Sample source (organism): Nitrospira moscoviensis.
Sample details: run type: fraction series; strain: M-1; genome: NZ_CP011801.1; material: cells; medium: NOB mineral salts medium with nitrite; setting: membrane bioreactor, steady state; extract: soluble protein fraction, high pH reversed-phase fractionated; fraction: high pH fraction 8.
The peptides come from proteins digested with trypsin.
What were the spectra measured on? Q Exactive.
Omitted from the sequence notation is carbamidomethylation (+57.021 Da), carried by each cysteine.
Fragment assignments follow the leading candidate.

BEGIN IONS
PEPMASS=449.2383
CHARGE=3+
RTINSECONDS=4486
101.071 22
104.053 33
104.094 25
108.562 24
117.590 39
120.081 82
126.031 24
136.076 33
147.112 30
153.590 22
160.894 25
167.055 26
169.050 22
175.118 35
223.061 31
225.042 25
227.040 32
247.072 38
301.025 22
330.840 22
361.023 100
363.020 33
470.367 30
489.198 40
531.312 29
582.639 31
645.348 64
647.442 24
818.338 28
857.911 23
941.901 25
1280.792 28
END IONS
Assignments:
147.112  y1 +K
531.312  y5
645.348  y7 +GG
489.198  b4
104.053  imm. M
Interpretation: ELMDIVGGAEALK
Reliability: probable, 90%
Alternatives: none found
Modified residues: none | Formula: C58H100N14O20S | Error: -2.1 ppm | Matched intensity: 18% | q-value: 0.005 | Measured neutral mass: 1344.693 Da